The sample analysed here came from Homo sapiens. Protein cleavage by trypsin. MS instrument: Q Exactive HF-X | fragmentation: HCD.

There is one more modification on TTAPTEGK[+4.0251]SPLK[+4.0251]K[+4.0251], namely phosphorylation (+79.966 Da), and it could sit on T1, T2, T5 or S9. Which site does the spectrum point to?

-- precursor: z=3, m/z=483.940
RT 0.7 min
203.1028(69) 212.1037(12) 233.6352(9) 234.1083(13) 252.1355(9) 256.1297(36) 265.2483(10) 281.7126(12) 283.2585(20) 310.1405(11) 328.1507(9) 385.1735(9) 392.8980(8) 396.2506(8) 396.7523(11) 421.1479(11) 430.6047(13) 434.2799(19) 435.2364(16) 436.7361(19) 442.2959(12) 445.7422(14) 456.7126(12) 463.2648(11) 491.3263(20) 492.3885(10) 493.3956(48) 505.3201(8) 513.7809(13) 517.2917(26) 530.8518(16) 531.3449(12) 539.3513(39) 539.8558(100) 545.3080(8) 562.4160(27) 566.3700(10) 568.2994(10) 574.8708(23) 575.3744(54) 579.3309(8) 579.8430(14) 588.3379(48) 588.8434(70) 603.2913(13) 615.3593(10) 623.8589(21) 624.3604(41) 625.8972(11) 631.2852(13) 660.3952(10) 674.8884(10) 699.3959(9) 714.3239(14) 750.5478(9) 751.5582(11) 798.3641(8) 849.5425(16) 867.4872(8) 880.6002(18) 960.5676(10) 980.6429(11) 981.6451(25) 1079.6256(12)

Localization to S9 is in line with y5 at 660.3952 and y7 at 849.5425; localization to T5 is not. Judged by b2 at 203.1028, y10 2+ at 588.8434 and y11 2+ at 624.3604, the fit is to S9 and not to T2. When tested against b2 at 203.1028, y10 2+ at 588.8434 and y11 2+ at 624.3604, the placement at S9 holds and the placement at T1 does not. site: S9 | peptide: TTAPTEGK[+4.0251]S[+79.9663]PLK[+4.0251]K[+4.0251].

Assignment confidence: almost certain
Annotation:
- 203.1028: b2
- 256.1297: b3-H2O
- 265.2483: y2-H2O
- 281.7126: y5-H3PO4 2+
- 283.2585: y2
- 310.1405: internal-PTE-H2O
- 328.1507: internal-PTE
- 385.1735: internal-PTEG
- 392.8980: y10 3+
- 491.3263: y9-H3PO4 2+
- 493.3956: y4
- 517.2917: internal-PTEGK[+4.0251]
- 539.8558: y10-H3PO4 2+
- 562.4160: y5-H3PO4
- 575.3744: y11-H3PO4 2+
- 579.8430: y10-H2O 2+
- 588.8434: y10 2+
- 615.3593: y11-H2O 2+
- 624.3604: y11 2+
- 625.8972: y12-H3PO4 2+
- 660.3952: y5
- 674.8884: y12 2+
- 751.5582: y7-H3PO4
- 849.5425: y7
- 880.6002: y8-H3PO4
- 960.5676: y8-H2O
- 981.6451: y9-H3PO4
- 1079.6256: y9